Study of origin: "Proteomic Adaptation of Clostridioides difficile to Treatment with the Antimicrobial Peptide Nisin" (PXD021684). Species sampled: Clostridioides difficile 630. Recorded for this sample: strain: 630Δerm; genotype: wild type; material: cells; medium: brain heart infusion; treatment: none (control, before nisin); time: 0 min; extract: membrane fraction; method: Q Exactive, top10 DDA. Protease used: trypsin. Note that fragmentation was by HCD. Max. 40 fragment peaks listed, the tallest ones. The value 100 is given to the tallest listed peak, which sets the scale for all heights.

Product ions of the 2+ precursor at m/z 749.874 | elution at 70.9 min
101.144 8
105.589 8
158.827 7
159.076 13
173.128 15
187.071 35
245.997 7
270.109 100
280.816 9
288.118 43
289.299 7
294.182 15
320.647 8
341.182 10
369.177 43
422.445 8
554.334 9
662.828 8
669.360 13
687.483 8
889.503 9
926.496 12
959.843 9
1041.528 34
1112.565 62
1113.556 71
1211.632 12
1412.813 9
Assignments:
ion	m/z
b3-H2O	270.109
y10	1112.565
b3	288.118
b4-H2O	369.177
b2	187.071
y9	1041.528
y2	294.182
y5	669.360
a2	159.076
y8	926.496
y11	1211.632
y4	554.334
Top candidate: DATVADSGIDFLFK (firm, 99%)
PTMs: none
Theoretical neutral mass: 1497.7351 Da
Explained intensity: 66%
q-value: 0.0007
From protein: Hydrolase (CD630_14360, Q18BV8)
Residues: 321-334
Taxon: Clostridioides difficile
Observed mass: 1497.733 Da
Stretches of unproven order: D1-A2, S7-I9, F11-L12, F13-K14